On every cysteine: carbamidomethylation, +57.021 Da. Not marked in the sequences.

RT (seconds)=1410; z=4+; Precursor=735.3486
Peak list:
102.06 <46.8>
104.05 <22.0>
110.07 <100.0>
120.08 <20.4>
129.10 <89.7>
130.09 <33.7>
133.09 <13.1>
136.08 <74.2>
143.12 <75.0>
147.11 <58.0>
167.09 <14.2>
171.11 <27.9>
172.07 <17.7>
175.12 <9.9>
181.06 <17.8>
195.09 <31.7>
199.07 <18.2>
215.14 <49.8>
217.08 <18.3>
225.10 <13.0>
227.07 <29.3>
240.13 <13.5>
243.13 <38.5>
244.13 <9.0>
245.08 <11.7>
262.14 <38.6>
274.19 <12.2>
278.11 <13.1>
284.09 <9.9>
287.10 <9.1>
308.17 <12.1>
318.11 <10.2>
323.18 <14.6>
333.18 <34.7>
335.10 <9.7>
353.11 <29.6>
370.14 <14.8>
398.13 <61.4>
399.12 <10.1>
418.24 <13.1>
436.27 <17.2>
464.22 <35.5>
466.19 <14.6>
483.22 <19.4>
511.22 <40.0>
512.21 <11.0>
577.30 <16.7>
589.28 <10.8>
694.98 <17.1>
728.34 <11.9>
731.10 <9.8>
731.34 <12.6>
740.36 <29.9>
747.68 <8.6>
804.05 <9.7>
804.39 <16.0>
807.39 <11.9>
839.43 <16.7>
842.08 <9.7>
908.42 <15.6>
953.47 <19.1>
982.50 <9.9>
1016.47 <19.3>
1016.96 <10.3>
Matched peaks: 147.11 [y1]; 262.14 [y2]; 333.18 [y3]; 167.09 [y3++]; 464.22 [y4]; 577.30 [y5]; 740.36 [y6]; 839.43 [y7]; 953.47 [y8]; 589.28 [y10++]; 804.05 [y20+++]; 245.08 [b2]; 129.10 [y1-H2O]; 130.09 [y1-NH3]; 244.13 [y2-H2O]; 227.07 [b2-H2O]; 284.09 [b3-H2O]; 398.13 [b4-H2O]; 511.22 [b5-H2O]; 102.06 [a1]; 217.08 [a2]; 143.12 [LG-CO internal]; 171.11 [LG internal]; 172.07 [GN internal]; 195.09 [GH internal]; 215.14 [LE-CO internal]; 225.10 [SH internal]; 243.13 [LE internal]; 278.11 [YN internal]; 287.10 [DGN internal]; 308.17 [LGH internal]; 318.11 [MAD internal]; 323.18 [GHK internal]; 436.27 [LGHK internal]; 104.05 [imm M]; 110.07 [imm H]; 136.08 [imm Y]; 804.39 [y20+++ isotope]
Best hit: EDGNILGHKLEYNYN[Deamidated]SHNVYIMADK (65%); else EDGNILGHKLEYN[Deamidated]YNSHNVYIMADK (25%)
The doubt is over which residue is modified.
Protein match: Green fluorescent protein (GFP, P42212)
Residues: 132-156

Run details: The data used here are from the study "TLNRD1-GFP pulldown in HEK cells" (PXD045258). organism=Homo sapiens. Sample details: strain: HEK293T; material: cell lysate; genotype: transient expression of GFP-TLNRD1; treatment: GFP-TLNRD1 bait; medium: DMEM with 10% fetal bovine serum; extract: GFP-Trap pulldown. The proteins underwent trypsin digestion. Run on Orbitrap Fusion Lumos, fragmented with HCD.